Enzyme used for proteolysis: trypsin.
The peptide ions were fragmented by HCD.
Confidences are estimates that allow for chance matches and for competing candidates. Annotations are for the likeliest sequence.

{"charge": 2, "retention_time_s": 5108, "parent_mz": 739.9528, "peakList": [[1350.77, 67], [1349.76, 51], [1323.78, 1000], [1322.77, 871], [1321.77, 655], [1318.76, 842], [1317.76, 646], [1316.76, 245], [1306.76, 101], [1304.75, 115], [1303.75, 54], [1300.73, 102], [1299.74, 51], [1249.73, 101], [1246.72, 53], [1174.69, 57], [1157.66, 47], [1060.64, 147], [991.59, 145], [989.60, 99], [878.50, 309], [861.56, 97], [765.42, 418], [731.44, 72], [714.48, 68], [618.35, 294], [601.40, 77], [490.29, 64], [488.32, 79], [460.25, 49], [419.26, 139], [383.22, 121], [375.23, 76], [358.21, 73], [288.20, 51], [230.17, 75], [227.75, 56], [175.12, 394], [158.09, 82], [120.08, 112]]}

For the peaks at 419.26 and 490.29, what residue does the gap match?
The step is 71.03; alanine (A) has residue mass 71.04 and matches it.

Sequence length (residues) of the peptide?
Residues: 10.

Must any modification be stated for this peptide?
Yes, it carries a TMTpro tag on the N-terminus.

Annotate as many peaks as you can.
175.12 is y1, 288.20 is y2, 375.23 is y3, 488.32 is y4, 601.40 is y5, 714.48 is y6, 861.56 is y7, 989.60 is y8, 1060.64 is y9, 419.26 is b1, 490.29 is b2, 618.35 is b3, 765.42 is b4, 878.50 is b5, 991.59 is b6, 158.09 is y1-NH3, 358.21 is y3-NH3, 731.44 is prec-NH3++, 460.25 is internal-AQFI, 120.08 is Imm-F

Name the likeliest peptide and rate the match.
1. (tmtpro)-NAQFIIISLR	0.99

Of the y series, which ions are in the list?
y1, y2, y3, y4, y5, y6, y7, y8 and y9.